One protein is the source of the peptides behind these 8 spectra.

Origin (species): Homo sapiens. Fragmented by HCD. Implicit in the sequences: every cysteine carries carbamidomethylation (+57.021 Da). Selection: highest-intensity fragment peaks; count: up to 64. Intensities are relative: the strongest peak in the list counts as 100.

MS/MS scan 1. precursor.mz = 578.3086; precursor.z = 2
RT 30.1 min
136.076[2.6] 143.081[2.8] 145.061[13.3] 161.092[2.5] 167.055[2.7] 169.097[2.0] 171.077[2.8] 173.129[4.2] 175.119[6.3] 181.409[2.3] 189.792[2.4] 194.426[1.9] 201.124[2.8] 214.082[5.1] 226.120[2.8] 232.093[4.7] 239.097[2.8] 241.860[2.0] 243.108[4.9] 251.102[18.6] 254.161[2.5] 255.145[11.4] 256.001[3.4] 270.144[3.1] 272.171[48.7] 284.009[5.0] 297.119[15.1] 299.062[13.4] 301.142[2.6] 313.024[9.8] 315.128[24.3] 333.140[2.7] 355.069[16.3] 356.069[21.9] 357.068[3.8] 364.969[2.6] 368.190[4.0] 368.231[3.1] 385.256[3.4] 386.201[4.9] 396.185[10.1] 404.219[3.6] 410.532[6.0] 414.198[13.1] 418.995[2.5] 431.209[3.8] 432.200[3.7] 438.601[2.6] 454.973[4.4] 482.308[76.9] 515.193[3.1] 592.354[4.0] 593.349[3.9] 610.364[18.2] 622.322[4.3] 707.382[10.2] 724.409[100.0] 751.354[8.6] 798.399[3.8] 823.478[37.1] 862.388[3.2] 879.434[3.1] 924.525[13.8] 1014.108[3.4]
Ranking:
  SGSTVNQPIPR, probability 99%
Matched peaks: y1 +R = 175.12, y2 +P = 272.17, y3 +I = 385.26, y4 +P = 482.31, y5 +Q = 610.36, y6 +N = 724.41, y7 +V = 823.48, y8 +T = 924.53, b2 +SG = 145.06, b3 +S = 232.09, b4 +T = 333.14, y2-H2O = 254.16, y2-NH3 = 255.15, y3-NH3 = 368.23, y6-NH3 = 707.38, b3-H2O = 214.08, b4-H2O = 315.13, b5-H2O = 414.20, int. TV-CO = 173.13, int. TV = 201.12, int. QP = 226.12, int. NQ = 243.11

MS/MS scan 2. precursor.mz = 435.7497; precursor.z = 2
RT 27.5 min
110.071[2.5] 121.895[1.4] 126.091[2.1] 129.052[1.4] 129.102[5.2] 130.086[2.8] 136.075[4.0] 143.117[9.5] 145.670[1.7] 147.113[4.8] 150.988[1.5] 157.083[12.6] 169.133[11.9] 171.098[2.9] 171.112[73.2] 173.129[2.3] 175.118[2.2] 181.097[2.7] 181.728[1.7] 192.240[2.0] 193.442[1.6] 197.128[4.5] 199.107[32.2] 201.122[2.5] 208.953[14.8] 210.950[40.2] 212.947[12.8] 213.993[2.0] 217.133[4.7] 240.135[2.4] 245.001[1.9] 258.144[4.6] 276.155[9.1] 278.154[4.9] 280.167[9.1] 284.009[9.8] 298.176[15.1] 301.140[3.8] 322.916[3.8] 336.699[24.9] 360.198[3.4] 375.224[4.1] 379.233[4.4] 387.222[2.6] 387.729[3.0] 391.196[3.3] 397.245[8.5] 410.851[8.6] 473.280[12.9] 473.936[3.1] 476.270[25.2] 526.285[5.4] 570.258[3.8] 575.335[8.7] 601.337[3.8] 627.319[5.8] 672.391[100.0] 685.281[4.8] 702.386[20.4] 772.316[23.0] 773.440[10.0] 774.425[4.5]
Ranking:
  PTPVTVEK, probability 99%
Matched peaks: y1 +K = 147.11, y2 +E = 276.16, y3 +V = 375.22, y4 +T = 476.27, y5 +V = 575.34, y6 +P = 672.39, y6++ = 336.70, y7 +T = 773.44, y7++ = 387.22, b2 +PT = 199.11, y1-H2O = 129.10, y1-NH3 = 130.09, y2-H2O = 258.14, b2-H2O = 181.10, a2 = 171.11, int. PV-CO = 169.13, int. VT-CO = 173.13, int. PV = 197.13, int. VT = 201.12, int. TPV-H2O = 280.17, int. TPV = 298.18, int. PVTV = 397.25, int. PVTVE = 526.29

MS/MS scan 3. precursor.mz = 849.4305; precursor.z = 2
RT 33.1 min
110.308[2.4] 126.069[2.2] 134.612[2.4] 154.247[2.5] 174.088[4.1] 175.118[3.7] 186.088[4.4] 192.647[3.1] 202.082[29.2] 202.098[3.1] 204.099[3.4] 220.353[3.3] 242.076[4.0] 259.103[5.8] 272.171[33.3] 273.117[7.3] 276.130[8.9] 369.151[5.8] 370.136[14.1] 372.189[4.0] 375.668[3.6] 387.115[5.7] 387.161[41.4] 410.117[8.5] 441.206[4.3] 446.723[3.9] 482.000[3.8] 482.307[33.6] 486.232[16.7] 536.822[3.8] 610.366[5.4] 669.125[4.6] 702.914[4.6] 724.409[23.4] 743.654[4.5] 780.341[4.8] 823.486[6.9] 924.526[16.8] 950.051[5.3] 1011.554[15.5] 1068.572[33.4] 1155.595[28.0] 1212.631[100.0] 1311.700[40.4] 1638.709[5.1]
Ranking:
  NSGQVGSGSTVNQPIPR, probability 99%
Matched peaks: y1 +R = 175.12, y2 +P = 272.17, y4 +PI = 482.31, y5 +Q = 610.37, y6 +N = 724.41, y8 +TV = 924.53, y9 +S = 1011.55, y10 +G = 1068.57, y12 +GS = 1212.63, y13 +V = 1311.70, b2 +NS = 202.08, b3 +G = 259.10, b4 +Q = 387.16, b5 +V = 486.23, b3-NH3 = 242.08, b4-H2O = 369.15, b4-NH3 = 370.14, a2 = 174.09, int. GQ = 186.09, int. SGQ = 273.12, int. SGQV = 372.19

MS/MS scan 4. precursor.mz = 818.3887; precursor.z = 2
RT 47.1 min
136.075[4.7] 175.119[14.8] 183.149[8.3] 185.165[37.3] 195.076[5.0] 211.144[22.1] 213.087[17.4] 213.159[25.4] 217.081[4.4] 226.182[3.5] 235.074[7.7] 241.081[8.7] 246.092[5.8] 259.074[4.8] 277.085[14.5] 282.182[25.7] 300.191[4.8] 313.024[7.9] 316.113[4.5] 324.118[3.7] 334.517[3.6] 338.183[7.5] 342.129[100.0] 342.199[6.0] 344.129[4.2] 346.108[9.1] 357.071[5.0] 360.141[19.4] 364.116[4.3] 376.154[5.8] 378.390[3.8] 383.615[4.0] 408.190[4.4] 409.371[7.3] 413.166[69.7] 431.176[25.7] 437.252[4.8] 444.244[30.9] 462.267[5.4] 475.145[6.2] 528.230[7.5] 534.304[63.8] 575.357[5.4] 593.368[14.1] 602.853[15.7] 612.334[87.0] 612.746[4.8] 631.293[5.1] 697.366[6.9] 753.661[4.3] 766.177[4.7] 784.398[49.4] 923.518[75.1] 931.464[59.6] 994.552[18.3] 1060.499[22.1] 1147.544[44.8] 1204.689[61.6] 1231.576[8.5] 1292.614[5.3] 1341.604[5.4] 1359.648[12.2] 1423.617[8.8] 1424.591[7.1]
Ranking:
  IVEM[Oxidation]SEFSYPVYR, probability 99%
Matched peaks: y1 +R = 175.12, y2 +Y = 338.18, y3 +V = 437.25, y4 +P = 534.30, y5 +Y = 697.37, y6 +S = 784.40, y7 +F = 931.46, y8 +E = 1060.50, y9 +S = 1147.54, y11 +EM[Oxidation] = 1423.62, b2 +IV = 213.16, b3 +E = 342.20, a2 = 185.17, int. EM[Oxidation]S-H2O = 346.11, int. EM[Oxidation]S = 364.12, int. VEM[Oxidation] = 376.15, imm. Y = 136.08

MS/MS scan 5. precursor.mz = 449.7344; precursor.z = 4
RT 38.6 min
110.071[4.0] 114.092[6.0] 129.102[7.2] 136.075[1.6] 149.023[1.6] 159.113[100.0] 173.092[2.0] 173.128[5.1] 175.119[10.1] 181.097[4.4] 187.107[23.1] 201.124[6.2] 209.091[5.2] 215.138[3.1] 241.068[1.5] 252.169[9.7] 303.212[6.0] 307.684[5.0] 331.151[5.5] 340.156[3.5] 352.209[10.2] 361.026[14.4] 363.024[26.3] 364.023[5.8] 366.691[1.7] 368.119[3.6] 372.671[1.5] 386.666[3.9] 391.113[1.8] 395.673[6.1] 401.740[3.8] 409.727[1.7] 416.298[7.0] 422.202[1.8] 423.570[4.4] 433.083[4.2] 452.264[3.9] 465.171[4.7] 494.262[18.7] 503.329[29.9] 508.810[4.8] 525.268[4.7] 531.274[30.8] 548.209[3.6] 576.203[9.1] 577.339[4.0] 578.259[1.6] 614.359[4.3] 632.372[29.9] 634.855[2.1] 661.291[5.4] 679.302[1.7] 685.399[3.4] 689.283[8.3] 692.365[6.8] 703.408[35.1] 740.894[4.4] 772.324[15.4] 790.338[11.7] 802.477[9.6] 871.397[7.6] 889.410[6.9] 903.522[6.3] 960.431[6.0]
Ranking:
  SVEPDDHLTVAESLKR, probability 99%
Matched peaks: y1 +R = 175.12, y2 +K = 303.21, y3 +L = 416.30, y4 +S = 503.33, y4++ = 252.17, y5 +E = 632.37, y6 +A = 703.41, y6++ = 352.21, y7 +V = 802.48, y7++ = 401.74, y8 +T = 903.52, y8++ = 452.26, y9++ +L = 508.81, y10++ +H = 577.34, y11++ +D = 634.86, y11+++ = 423.57, y12++ +D = 692.37, y13++ +P = 740.89, y13+++ = 494.26, b2 +SV = 187.11, y5-H2O = 614.36, y5-H2O++ = 307.68, y6-H2O = 685.40, a2 = 159.11, int. TV-CO = 173.13, int. TV = 201.12, int. LT = 215.14, int. DDH = 368.12, int. PDDH = 465.17, int. PDDHL = 578.26, int. PDDHLT = 679.30, imm. H = 110.07

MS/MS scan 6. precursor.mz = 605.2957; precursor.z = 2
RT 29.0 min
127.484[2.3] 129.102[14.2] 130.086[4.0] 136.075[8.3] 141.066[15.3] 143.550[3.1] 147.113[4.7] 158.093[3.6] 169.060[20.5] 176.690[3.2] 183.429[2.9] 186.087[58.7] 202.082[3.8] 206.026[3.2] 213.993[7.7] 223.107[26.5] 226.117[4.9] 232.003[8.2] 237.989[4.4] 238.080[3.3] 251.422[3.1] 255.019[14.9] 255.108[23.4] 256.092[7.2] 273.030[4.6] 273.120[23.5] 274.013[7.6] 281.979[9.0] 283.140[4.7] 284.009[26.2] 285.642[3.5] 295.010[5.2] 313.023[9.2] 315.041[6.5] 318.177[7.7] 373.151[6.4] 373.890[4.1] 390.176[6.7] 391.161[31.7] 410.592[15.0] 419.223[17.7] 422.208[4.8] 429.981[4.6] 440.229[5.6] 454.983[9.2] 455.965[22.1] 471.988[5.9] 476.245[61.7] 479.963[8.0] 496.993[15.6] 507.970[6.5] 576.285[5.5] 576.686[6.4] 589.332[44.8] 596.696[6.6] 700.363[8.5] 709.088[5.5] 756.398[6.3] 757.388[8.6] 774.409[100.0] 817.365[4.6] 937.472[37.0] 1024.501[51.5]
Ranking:
  ANSYGQLGTGNK, probability 99%
Matched peaks: y1 +K = 147.11, y3 +GN = 318.18, y4 +T = 419.22, y5 +G = 476.25, y6 +L = 589.33, y8 +GQ = 774.41, y9 +Y = 937.47, y10 +S = 1024.50, b2 +AN = 186.09, b3 +S = 273.12, y1-H2O = 129.10, y1-NH3 = 130.09, y7-NH3 = 700.36, y8-H2O = 756.40, y8-NH3 = 757.39, b2-NH3 = 169.06, b3-H2O = 255.11, b3-NH3 = 256.09, a2 = 158.09, int. NS = 202.08, imm. Y = 136.08

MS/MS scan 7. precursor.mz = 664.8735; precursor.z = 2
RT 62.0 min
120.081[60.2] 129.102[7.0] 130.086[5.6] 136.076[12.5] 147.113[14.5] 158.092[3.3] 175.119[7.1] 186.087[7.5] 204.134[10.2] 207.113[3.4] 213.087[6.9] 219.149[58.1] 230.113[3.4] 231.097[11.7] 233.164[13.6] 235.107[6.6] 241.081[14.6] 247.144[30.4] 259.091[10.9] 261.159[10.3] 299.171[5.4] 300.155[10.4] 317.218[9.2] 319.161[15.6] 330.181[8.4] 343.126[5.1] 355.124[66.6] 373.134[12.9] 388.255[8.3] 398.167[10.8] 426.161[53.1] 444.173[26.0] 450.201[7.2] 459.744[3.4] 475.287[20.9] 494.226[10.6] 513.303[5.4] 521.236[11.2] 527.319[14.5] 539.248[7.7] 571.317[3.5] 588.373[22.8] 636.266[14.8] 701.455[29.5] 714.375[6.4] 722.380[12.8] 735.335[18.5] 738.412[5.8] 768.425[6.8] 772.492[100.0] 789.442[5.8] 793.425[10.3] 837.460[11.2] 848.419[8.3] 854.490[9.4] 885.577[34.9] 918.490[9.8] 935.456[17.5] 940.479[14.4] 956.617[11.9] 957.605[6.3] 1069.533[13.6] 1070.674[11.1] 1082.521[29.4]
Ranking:
  EENAIALLSAAVK, probability 99%
Matched peaks: y1 +K = 147.11, y3 +AV = 317.22, y4 +A = 388.26, y5 +S = 475.29, y6 +L = 588.37, y7 +L = 701.46, y8 +A = 772.49, y9 +I = 885.58, y10 +A = 956.62, b2 +EE = 259.09, b3 +N = 373.13, b4 +A = 444.17, y1-H2O = 129.10, y1-NH3 = 130.09, y11-NH3++ = 527.32, b2-H2O = 241.08, b3-H2O = 355.12, b4-H2O = 426.16, b5-H2O = 539.25, a2 = 231.10, int. NA-CO = 158.09, int. NA = 186.09, int. SAA = 230.11, int. NAI = 299.17

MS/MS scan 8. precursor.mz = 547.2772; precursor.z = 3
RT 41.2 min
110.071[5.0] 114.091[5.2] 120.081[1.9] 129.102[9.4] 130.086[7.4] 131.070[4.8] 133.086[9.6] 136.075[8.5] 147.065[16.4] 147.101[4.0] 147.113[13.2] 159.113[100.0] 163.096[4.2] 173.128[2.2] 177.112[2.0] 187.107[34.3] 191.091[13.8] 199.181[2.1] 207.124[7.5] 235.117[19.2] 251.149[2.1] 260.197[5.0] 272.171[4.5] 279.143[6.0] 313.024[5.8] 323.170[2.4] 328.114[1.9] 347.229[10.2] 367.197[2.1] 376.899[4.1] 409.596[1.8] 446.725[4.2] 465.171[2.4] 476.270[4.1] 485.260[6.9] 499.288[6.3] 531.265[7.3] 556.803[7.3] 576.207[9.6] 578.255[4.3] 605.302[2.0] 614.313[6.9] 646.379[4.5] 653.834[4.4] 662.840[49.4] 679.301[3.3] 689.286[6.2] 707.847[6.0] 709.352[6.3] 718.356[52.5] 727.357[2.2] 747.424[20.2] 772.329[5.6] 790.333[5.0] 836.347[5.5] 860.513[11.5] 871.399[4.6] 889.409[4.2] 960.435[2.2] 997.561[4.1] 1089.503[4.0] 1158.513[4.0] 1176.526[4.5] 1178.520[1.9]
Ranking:
  SVEPDDHLTVAESLK, probability 99%
Matched peaks: y1 +K = 147.11, y2 +L = 260.20, y3 +S = 347.23, y4 +E = 476.27, y6 +VA = 646.38, y7 +T = 747.42, y8 +L = 860.51, y9 +H = 997.56, y9++ = 499.29, y10++ +D = 556.80, y11++ +D = 614.31, y12++ +P = 662.84, y13++ +E = 727.36, b2 +SV = 187.11, y1-H2O = 129.10, y1-NH3 = 130.09, y11-H2O++ = 605.30, y12-H2O++ = 653.83, y13-H2O++ = 718.36, a2 = 159.11, int. HL = 251.15, int. PDD = 328.11, int. PDDH = 465.17, int. PDDHL = 578.26, int. PDDHLT = 679.30, imm. H = 110.07

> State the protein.
RCC1 and BTB domain-containing protein 2 (RCBTB2, O95199).

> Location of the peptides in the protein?
NSGQVGSGSTVNQPIPR (180-196), SGSTVNQPIPR (186-196), ANSYGQLGTGNK (283-294), PTPVTVEK (300-307), SVEPDDHLTVAESLK (371-385), SVEPDDHLTVAESLKR (371-386), IVEMSEFSYPVYR (430-442), EENAIALLSAAVK (489-501).

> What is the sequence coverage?
A total of 79 of 551 residues (14%).